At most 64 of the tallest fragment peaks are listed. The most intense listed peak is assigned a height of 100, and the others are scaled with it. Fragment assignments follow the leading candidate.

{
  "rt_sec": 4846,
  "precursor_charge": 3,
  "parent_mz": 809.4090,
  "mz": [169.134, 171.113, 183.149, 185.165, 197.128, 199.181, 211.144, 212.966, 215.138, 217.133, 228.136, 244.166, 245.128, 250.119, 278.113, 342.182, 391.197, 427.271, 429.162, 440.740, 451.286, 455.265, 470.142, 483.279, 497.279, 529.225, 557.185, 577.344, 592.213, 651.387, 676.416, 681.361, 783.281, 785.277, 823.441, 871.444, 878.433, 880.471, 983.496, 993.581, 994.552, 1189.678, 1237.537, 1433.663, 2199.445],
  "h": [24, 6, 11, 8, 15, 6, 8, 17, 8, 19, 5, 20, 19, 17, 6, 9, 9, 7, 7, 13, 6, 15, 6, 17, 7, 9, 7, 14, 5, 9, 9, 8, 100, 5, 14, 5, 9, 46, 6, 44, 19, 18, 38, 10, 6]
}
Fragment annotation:
557.185,y5
783.281,y7
1237.537,y11
1433.663,y13
171.113,b2
577.344,b6
676.416,b7
823.441,b8
880.471,b9
440.740,b9++
497.279,b10++
1189.678,b12
169.134,internal-PV-CO
183.149,internal-IP-CO
197.128,internal-PV
211.144,internal-IP
217.133,internal-PF-CO
245.128,internal-PF
342.182,internal-PFP
429.162,internal-PESD
455.265,internal-PFPI
651.387,internal-PVPFPI
681.361,internal-PFPIPE
Interpretation: AVVHGIVM(+15.99)GIPVPFPIPESDGC(+47.98)K
Estimated confidence: very low

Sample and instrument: Organism: Bos taurus. Conditions of this sample: strain: German Holstein; material: kidney cortex and medulla; medium: total mixed ration, 15% crude protein. Proteins were subjected to digestion with trypsin. Data were collected on Q Exactive HF.